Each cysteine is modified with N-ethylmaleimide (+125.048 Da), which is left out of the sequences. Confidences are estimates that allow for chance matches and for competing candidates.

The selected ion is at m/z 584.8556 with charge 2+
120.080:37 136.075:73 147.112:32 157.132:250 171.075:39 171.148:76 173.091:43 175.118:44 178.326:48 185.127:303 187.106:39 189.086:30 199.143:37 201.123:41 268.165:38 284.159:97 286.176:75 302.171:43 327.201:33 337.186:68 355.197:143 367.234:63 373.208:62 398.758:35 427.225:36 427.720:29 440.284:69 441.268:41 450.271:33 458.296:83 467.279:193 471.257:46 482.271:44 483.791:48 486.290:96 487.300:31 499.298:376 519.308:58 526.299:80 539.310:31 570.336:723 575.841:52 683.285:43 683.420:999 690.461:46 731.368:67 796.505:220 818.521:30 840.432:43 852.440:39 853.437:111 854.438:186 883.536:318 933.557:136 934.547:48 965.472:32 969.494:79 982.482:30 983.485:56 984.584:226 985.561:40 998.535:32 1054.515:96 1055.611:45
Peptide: LATSLIAPNLR (99%)
Modified residues: none
Elemental formula: C52H93N15O15
Calculated mass: 1167.6976 Da
Intensity explained: 66%
Bond coverage: 8 of 10
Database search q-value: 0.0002
Organism: Rhodotorula toruloides
Measured neutral mass: 1167.697 Da
Residues whose order the peaks leave open: P8-L10
Matched peaks:
a(2): 157.132
internal-TS-H2O: 171.075
internal-AT: 173.091
y(1): 175.118
b(2): 185.127
internal-TS: 189.086
internal-SL: 201.123
b(3)-H2O: 268.165
internal-TSL-H2O: 284.159
b(3): 286.176
internal-TSL: 302.171
b(4)-H2O: 355.197
b(4): 373.208
y(7)++: 398.758
a(5): 458.296
y(4)-NH3: 482.271
y(9)-H2O++: 483.791
b(5): 486.290
y(4): 499.298
y(10)-H2O++: 519.308
y(5): 570.336
y(6): 683.420
y(7): 796.505
y(8): 883.536
y(9): 984.584
y(10): 1055.611

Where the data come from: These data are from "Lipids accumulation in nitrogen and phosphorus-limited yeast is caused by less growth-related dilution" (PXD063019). Species listed for the study: Yarrowia lipolytica and Rhodotorula toruloides. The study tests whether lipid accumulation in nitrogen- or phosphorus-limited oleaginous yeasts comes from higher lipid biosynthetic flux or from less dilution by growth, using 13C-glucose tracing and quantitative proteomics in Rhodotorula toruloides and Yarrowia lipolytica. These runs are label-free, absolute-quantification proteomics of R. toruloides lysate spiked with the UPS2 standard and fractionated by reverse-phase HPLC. Conditions of this sample: strain: IFO0880; material: cells; method: label-free data-dependent acquisition, Orbitrap Fusion Lumos. enzyme=trypsin. Fragmentation mode: HCD.